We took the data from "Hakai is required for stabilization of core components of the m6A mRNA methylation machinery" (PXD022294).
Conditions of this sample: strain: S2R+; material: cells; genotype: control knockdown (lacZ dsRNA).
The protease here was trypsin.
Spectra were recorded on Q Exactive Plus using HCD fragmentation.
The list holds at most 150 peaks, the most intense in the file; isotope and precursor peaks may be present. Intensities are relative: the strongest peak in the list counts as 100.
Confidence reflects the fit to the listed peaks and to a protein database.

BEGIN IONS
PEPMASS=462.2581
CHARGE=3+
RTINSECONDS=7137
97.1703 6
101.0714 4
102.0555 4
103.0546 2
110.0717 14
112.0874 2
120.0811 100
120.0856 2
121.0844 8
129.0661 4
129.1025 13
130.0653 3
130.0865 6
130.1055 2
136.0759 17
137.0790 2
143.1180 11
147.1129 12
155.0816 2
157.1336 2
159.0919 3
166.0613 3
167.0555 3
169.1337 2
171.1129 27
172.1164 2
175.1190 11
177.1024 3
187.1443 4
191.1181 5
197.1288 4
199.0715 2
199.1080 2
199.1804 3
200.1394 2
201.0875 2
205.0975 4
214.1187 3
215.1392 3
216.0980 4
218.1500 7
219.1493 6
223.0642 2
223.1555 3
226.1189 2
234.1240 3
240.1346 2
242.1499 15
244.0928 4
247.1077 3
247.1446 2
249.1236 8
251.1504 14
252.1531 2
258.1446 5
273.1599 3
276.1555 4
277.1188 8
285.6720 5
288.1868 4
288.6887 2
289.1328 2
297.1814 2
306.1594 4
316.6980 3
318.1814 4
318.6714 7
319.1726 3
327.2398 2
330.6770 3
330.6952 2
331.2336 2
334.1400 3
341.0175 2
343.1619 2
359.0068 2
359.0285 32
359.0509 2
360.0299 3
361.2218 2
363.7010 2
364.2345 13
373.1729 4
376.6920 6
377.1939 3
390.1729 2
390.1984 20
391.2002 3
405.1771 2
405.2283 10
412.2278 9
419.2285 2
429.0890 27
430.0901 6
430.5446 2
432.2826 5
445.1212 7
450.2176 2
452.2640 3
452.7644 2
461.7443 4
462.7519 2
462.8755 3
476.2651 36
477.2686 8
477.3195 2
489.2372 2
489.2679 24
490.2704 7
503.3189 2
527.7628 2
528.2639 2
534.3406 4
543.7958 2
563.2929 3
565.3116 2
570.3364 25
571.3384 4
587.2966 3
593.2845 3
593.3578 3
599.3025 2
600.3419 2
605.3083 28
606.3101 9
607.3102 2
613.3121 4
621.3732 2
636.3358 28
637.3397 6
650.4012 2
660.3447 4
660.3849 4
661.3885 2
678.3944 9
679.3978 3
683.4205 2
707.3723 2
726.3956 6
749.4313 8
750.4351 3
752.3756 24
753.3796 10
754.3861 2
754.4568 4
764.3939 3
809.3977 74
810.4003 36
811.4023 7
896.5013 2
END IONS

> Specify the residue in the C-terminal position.
K = lysine.

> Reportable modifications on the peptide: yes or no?
No modification to report.

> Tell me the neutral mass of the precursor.
1383.752 Da, i.e. (m/z − 1.00728) × 3.

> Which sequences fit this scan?
LHLLGSGAFVNEK
ID confidence: secure

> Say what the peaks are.
102.06 = imm(E), 110.07 = imm(H), 120.08 = imm(F), 121.08 = imm(F) iso1, 129.10 = y(1)-H2O, 130.09 = y(1)-NH3, 130.11 = y(1)-H2O iso1, 147.11 = y(1), 216.10 = internal-SGA, 223.16 = a(2), 251.15 = b(2), 252.15 = b(2) iso1, 258.14 = y(2)-H2O, 276.16 = y(2), 318.18 = internal-AFV, 318.67 = y(5)²⁺, 319.17 = y(5)²⁺ iso1, 330.70 = b(7)-H2O²⁺, 343.16 = internal-VNE, 364.23 = b(3), 373.17 = y(3)-NH3, 390.20 = y(3), 391.20 = y(3) iso1, 477.32 = b(4), 489.27 = y(4), 490.27 = y(4) iso1, 534.34 = b(5), 621.37 = b(6), 636.34 = y(5), 637.34 = y(5) iso1, 650.40 = a(7), 660.38 = b(7)-H2O, 661.39 = b(7)-H2O iso1, 678.39 = b(7), 679.40 = b(7) iso1, 707.37 = y(6), 749.43 = b(8), 750.44 = b(8) iso1, 764.39 = y(7), 896.50 = b(9)
Looks chimeric with: GLALPLNAR, 2+, precursor 462.78. Ions: 171.11 = b(2), 175.12 = y(1), 242.15 = b(3), 570.34 = y(5), 683.42 = y(6), 754.46 = y(7)